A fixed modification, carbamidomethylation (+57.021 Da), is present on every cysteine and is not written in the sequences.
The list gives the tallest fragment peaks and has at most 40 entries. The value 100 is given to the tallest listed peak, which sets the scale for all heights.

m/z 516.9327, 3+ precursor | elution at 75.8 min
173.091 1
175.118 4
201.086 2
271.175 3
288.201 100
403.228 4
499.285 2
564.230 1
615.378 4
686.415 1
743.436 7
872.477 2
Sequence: AEISM[+31.9898]LEGAVLDIR [probable]
Mods: dioxidation on M5 | Chemical formula: C65H113N17O24S | Precursor error: -6.6 ppm | Share of listed intensity explained: 100% | Backbone bonds with an ion: 9 of 13 | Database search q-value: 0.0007 | Observed mass: 1547.776 Da
Annotation:
173.091 1 a2
175.118 4 y1
201.086 2 b2
271.175 3 y2-NH3
288.201 100 y2
403.228 4 y3
499.285 2 y4-NH3
564.230 1 b5
615.378 4 y5
686.415 1 y6
743.436 7 y7
872.477 2 y8

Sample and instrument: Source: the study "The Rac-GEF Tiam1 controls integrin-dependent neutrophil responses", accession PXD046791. The sample originates from Mus musculus. Recorded for this sample: material: neutrophils; treatment: fMLP; bait GST-Rac1-G15A; extract: GST-Rac1-G15A pull-down, high-pH reversed-phase fractions. Proteolysis was carried out with trypsin. MS/MS on Orbitrap Fusion Lumos, fragmentation by HCD.